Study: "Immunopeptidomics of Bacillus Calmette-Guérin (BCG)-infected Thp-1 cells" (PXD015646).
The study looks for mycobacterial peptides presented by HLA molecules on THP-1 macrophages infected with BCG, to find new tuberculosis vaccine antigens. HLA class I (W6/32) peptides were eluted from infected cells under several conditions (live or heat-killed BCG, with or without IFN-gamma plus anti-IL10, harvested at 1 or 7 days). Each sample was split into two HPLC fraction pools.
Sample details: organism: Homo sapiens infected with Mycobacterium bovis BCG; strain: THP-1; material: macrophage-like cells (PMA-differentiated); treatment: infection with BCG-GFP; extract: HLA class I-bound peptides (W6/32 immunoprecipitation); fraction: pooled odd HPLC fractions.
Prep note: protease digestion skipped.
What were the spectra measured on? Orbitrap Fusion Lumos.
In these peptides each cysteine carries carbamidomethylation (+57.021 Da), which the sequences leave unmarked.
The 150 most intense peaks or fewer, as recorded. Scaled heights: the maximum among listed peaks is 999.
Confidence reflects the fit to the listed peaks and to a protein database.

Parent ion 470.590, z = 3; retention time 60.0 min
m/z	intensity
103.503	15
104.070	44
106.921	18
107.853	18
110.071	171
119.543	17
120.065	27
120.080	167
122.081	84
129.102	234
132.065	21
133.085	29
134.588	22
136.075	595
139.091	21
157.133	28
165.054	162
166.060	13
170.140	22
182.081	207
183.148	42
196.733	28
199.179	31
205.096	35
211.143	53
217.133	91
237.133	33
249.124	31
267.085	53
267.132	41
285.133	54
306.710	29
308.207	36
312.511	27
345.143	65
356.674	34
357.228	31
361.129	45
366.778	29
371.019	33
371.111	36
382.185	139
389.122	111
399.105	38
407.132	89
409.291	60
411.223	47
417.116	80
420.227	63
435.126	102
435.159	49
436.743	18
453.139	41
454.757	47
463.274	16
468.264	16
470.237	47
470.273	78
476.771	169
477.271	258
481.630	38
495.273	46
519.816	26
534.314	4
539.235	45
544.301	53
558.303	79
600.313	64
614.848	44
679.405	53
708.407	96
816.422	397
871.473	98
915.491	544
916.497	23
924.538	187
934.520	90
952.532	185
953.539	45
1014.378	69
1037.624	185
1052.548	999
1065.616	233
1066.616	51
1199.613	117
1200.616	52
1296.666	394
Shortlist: {"LPFHVTRTLYY": "99%"}
Modified residues: none
Calculated monoisotopic mass: 1408.7503 Da
Explained intensity: 63%
Bond coverage: 8 of 10
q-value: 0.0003
Annotated peaks:
- 182.081: y1
- 345.143: y2
- 816.422: y6
- 915.491: y7
- 1052.548: y8
- 1199.613: y9
- 600.313: y9++
- 1296.666: y10
- 211.143: b2
- 495.273: b4
- 952.532: b8
- 476.771: b8++
- 1065.616: b9
- 614.848: b10++
- 934.520: b8-H2O
- 183.148: a2
- 924.538: a8
- 1037.624: a9
- 237.133: int HV
- 285.133: int FH
- 382.185: int PFH
- 110.071: immonium H
- 120.080: immonium F
- 136.075: immonium Y
- 916.497: y7 isotope
- 953.539: b8 isotope
- 1066.616: b9 isotope
- 1200.616: y9 isotope